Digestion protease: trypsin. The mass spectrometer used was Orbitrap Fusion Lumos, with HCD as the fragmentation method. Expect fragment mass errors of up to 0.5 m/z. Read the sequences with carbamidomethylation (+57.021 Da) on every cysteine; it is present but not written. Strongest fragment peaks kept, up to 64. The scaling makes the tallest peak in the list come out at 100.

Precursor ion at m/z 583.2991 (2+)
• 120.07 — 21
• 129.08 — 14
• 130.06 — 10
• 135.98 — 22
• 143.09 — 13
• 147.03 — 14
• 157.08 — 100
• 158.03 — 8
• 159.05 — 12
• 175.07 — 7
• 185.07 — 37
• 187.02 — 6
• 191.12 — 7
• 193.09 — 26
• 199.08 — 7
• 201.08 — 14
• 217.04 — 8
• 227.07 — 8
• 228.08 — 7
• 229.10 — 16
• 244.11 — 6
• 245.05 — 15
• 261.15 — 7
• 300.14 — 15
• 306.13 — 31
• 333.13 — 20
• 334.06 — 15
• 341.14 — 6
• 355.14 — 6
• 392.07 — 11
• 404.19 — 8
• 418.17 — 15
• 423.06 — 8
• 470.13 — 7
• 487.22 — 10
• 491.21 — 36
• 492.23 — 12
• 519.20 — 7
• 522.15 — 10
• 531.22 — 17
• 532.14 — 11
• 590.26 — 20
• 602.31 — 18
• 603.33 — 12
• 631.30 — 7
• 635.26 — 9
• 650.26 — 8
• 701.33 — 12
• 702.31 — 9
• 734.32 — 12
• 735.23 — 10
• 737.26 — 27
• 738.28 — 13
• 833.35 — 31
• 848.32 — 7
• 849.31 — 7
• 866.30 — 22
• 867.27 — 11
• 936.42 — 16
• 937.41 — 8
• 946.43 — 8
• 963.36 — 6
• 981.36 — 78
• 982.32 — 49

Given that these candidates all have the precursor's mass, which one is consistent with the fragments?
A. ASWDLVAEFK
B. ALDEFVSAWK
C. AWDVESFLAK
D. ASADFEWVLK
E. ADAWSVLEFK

Option B: ALDEFVSAWK. The matched b and y ions number 3 for A, 11 for B, 1 for C, 4 for D and 5 for E.

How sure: 0.99
Peak annotations:
  157.08 a2
  981.36 y8
  982.32 y8 iso1
  185.07 b2
  491.21 y4
  833.35 b8
  737.26 y6
  866.30 y7
  120.07 imm F
  590.26 y5
  333.13 y2
  300.14 b3
  147.03 y1
  129.08 y1-H2O
  738.28 y6 iso1
  492.23 y4 iso1
  734.32 a7
  159.05 imm W
  867.27 y7 iso1
  404.19 y3
  849.31 y7-NH3
  848.32 y7-H2O
  963.36 y8-H2O